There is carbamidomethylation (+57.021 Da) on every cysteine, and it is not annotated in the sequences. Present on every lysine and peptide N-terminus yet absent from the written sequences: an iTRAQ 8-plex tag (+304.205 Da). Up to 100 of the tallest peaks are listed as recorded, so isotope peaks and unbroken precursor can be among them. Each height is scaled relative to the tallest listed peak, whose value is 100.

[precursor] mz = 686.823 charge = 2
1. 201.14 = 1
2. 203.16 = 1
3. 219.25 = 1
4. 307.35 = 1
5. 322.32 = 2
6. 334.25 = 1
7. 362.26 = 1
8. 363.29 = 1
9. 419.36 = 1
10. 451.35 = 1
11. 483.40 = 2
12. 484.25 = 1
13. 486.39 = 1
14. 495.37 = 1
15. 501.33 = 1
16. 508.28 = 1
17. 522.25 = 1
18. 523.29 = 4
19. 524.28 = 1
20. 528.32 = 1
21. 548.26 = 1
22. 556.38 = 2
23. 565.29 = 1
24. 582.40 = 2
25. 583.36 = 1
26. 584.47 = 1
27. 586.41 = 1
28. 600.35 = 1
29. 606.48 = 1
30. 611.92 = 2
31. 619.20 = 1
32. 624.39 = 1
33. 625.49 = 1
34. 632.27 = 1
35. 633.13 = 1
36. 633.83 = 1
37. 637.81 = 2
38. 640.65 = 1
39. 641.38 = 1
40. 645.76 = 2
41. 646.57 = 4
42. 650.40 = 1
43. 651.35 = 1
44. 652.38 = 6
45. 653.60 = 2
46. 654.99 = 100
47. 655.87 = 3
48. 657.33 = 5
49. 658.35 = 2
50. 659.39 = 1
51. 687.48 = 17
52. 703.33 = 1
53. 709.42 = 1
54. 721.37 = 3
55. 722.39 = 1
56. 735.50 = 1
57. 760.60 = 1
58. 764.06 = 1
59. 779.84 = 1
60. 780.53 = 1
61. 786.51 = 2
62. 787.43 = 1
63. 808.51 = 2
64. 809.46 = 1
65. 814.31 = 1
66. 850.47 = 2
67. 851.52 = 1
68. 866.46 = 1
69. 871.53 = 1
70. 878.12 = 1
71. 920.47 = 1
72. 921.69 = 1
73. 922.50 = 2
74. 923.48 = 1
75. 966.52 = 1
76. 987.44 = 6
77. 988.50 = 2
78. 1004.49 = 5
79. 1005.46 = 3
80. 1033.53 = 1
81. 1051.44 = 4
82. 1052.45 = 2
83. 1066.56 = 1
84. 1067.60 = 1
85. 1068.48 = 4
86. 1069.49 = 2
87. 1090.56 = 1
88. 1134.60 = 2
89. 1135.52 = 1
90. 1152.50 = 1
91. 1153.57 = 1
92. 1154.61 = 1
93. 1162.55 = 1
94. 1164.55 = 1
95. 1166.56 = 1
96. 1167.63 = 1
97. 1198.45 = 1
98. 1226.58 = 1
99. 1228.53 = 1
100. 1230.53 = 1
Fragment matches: 721.37 y6, 850.47 y7, 523.29 b1, 652.38 b2, 808.51 b4, 922.50 b5, 1069.49 b6, 1051.44 b6-H2O, 524.28 b1 isotope, 722.39 y6 isotope, 809.46 b4 isotope, 851.52 y7 isotope, 923.48 b5 isotope, 1052.45 b6-H2O isotope
Leading candidate: W(diox)EGVNM(ox)ER (40%) or anything else (60%)
Precursor neutral mass: 1371.631 Da

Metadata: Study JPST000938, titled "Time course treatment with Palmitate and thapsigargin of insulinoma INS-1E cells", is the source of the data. In terms of species, the sample is from Rattus rattus. The sample: material: INS-1E insulinoma cells; strain: INS-1E. Protein cleavage by trypsin. Mass spectrometer: LTQ Orbitrap Velos. Fragmentation method: CID. Fragments were measured at unit resolution, so match them within 0.5 m/z.